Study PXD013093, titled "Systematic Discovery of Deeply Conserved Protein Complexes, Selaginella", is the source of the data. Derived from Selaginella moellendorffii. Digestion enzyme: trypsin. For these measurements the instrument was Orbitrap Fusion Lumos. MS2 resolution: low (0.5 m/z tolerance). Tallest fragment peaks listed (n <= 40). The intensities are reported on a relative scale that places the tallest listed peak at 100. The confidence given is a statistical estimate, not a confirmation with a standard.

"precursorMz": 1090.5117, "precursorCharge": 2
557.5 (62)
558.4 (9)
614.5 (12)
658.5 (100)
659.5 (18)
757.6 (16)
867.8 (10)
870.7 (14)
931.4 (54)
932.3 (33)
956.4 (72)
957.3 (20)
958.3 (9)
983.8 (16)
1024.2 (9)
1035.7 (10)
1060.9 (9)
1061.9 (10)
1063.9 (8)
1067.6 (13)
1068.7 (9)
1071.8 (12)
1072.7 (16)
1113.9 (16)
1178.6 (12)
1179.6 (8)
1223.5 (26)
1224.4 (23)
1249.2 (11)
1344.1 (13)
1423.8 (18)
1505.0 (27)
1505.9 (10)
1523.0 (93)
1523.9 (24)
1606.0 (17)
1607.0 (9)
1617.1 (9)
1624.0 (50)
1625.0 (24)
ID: DVYGEDSATEDQLVTPWVR (0.90)
Mods: none
Chemical formula: C95H142N24O35
Precursor error: +0.9 ppm
Observed mass: 2179.009 Da
Explained peaks: {"557.5": "y(4)", "658.5": "y(5)", "757.6": "y(6)", "870.7": "y(7)", "1113.9": "y(9)", "1617.1": "y(14)", "983.8": "y(17)++", "1067.6": "b(10)", "1423.8": "b(13)", "1523.0": "b(14)", "1624.0": "b(15)", "1024.2": "y(18)-H2O++", "1606.0": "b(15)-H2O", "558.4": "y(4) iso1", "659.5": "y(5) iso1", "1068.7": "b(10) iso1", "1523.9": "b(14) iso1", "1607.0": "b(15)-H2O iso1", "1625.0": "b(15) iso1"}